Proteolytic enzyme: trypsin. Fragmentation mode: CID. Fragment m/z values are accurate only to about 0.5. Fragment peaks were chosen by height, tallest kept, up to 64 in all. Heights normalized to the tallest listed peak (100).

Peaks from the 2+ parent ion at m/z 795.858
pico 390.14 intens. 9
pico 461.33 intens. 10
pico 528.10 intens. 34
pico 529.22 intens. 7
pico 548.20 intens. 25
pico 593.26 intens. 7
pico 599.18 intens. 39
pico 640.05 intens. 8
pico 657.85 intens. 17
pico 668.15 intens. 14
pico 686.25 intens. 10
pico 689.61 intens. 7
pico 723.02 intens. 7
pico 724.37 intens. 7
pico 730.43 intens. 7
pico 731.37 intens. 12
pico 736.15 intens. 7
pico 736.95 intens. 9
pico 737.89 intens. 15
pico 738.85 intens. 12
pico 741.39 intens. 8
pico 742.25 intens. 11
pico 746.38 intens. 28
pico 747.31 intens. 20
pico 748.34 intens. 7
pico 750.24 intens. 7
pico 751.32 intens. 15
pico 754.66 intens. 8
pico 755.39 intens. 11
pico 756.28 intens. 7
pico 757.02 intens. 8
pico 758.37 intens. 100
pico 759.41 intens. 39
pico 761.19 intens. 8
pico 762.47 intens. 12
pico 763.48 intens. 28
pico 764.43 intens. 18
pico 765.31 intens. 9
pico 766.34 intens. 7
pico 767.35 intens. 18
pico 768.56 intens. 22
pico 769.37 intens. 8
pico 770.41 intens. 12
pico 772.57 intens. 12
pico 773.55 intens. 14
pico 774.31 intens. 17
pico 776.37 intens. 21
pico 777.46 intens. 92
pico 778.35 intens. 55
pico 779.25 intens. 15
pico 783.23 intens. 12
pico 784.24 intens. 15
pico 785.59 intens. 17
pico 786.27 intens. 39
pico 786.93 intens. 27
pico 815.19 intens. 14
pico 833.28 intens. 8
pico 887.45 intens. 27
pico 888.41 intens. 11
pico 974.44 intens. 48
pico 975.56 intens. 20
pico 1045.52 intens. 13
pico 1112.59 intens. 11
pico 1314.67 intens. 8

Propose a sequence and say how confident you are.
EM(ox)GPDASEPLSAQSR
Confidence: 99%
Other contenders: -

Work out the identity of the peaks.
y3 at 390.14, y4 at 461.33, b5-H2O at 528.10, b5-H2O 13C at 529.22, y5 at 548.20, b6-H2O at 599.18, y13 2+ at 657.85, b7-H2O at 686.25, y14 2+ at 731.37, y7-NH3 at 741.39, y7 at 758.37, y7 13C at 759.41, parent-H2O 2+ at 786.93, b8-H2O at 815.19, b8 at 833.28, y8 at 887.45, y8 13C at 888.41, y9 at 974.44, y9 13C at 975.56, y10 at 1045.52, y13 at 1314.67

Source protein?
Fe-hydrogenase assembly protein (HydG, Q6PSL4), residues 534 to 548.

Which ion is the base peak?
The peak at m/z 758.37 is assigned to y7, which represents the last 7 residues (PLSAQSR), charge 1+.